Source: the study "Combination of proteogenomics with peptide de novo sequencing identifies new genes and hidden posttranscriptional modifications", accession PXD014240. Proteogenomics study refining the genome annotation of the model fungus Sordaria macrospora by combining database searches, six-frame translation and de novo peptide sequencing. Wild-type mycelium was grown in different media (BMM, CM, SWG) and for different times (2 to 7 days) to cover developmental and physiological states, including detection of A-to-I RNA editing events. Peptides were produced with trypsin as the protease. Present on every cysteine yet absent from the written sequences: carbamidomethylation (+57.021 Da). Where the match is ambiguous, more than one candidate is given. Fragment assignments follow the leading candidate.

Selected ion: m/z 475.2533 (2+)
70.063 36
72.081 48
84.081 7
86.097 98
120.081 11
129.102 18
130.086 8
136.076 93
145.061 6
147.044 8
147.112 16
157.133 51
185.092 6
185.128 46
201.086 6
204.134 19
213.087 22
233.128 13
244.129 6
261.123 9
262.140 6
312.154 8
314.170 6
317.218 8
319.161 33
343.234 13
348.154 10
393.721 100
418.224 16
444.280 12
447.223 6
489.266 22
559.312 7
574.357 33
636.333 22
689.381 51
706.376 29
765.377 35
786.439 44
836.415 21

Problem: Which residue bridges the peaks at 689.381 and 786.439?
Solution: They sit 97.058 apart, and that matches proline (P) (residue mass 97.053).

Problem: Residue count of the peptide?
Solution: It contains 9 residues.

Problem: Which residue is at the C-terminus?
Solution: Lysine [K].

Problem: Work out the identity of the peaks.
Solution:
  72.081 V immonium
  84.081 K-NH3 immonium
  86.097 L/I immonium
  129.102 y1-H2O
  130.086 y1-NH3
  136.076 Y immonium
  147.112 y1
  185.092 int(PD-CO)
  204.134 y2
  213.087 int(PD)
  233.128 a2
  261.123 b2
  312.154 int(PDV)
  317.218 y3
  348.154 a3
  393.721 y8²⁺
  574.357 y6
  689.381 y7
  786.439 y8

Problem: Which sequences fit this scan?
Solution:
#1 YPDVGTLGK (prob. 0.99)